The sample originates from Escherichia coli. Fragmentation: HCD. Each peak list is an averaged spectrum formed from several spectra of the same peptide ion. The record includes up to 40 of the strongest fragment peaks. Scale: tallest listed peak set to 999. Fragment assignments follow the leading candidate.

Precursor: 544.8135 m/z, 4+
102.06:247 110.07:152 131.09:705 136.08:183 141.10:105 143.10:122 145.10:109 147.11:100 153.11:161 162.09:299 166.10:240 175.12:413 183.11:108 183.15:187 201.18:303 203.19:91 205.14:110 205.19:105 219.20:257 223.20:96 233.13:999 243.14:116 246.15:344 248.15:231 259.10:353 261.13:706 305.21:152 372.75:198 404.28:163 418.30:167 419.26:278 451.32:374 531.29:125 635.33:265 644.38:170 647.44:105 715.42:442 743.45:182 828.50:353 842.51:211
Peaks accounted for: y1 +K[iTRAQ8plex] (451.32), y3 +PV (647.44), y4++ +P (372.75), b1 +[iTRAQ8plex]-N (419.26), b3 +TD (635.33), imm. E (102.06), intact tag (305.21)
Leading candidate: [iTRAQ8plex]-NTDIAEELELPPVK[iTRAQ8plex]
Conf.: probable
Modifications: an iTRAQ 8-plex tag on the N-terminus and an iTRAQ 8-plex tag on K14
Elemental formula: C83[13C]14H162N22[15N]2O31
Matched intensity: 16%